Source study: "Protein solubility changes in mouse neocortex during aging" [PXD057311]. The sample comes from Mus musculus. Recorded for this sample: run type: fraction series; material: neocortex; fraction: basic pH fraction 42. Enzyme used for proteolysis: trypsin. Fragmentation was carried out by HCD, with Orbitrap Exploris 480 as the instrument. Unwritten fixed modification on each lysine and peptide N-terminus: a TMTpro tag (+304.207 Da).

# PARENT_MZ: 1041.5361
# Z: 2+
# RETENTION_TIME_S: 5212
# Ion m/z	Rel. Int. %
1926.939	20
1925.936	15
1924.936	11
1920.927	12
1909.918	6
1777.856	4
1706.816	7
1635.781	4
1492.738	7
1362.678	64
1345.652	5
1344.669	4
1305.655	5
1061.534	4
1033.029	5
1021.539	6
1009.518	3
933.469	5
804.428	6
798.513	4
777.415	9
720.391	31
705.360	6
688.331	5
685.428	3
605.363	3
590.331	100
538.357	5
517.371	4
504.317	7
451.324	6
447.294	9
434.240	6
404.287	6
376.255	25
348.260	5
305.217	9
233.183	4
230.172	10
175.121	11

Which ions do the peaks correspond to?
175.121 = y1, 305.217 = cleaved tag, 348.260 = a1, 376.255 = b1, 434.240 = y4, 447.294 = b2, 504.317 = b3, 590.331 = y6, 605.363 = b4, 688.331 = y7-NH3, 705.360 = y7, 720.391 = b5, 777.415 = b6, 804.428 = y8, 933.469 = y9, 1021.539 = b8, 1033.029 = p-NH3 2+, 1061.534 = y10, 1305.655 = y12, 1344.669 = y13-H2O, 1345.652 = y13-NH3, 1362.678 = y13, 1492.738 = b12, 1635.781 = y16, 1706.816 = y17

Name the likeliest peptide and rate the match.
#1 AAGTDGPFQEVDGVASTR: 99%

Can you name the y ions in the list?
y1, y4, y6, y7, y8, y9, y10, y12, y13, y16 and y17.